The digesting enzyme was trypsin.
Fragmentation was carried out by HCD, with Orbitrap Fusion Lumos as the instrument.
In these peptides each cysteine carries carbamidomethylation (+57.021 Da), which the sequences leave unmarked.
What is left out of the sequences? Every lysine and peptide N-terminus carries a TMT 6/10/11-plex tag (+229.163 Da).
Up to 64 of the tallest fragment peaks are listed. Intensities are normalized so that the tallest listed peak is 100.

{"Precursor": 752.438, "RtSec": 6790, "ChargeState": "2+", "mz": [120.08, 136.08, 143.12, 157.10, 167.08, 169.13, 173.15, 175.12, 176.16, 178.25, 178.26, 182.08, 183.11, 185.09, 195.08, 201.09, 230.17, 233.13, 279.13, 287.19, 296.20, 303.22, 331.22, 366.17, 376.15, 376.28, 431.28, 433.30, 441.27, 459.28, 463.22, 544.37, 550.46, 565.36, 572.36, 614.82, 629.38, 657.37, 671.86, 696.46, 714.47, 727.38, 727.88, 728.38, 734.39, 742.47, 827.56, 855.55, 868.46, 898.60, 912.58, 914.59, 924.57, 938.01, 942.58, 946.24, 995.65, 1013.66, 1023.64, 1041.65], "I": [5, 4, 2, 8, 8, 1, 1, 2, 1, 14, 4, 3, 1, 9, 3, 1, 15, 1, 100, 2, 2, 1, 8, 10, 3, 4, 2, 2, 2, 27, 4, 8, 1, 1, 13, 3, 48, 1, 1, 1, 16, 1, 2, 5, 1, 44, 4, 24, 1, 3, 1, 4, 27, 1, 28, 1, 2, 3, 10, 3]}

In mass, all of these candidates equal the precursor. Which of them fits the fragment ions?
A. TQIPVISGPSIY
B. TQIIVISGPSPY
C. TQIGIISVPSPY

C - TQIGIISVPSPY. Count the b and y ions that match: 4 for A, 8 for B and 12 for C.

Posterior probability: 99%
Fragment assignments: 136.08: imm. Y | 157.10: internal-PS-CO | 167.08: internal-PS-H2O | 182.08: y1+ | 185.09: internal-PS | 230.17: intact tag | 279.13: y2+ | 303.22: a1+ | 331.22: b1+ | 366.17: y3+ | 431.28: a2+ | 441.27: b2-H2O+ | 459.28: b2+ | 463.22: y4+ | 544.37: a3+ | 572.36: b3+ | 629.38: b4+ | 714.47: a5+ | 742.47: b5+ | 827.56: a6+ | 855.55: b6+ | 914.59: a7+ | 924.57: b7-H2O+ | 942.58: b7+ | 1013.66: a8+ | 1023.64: b8-H2O+ | 1041.65: b8+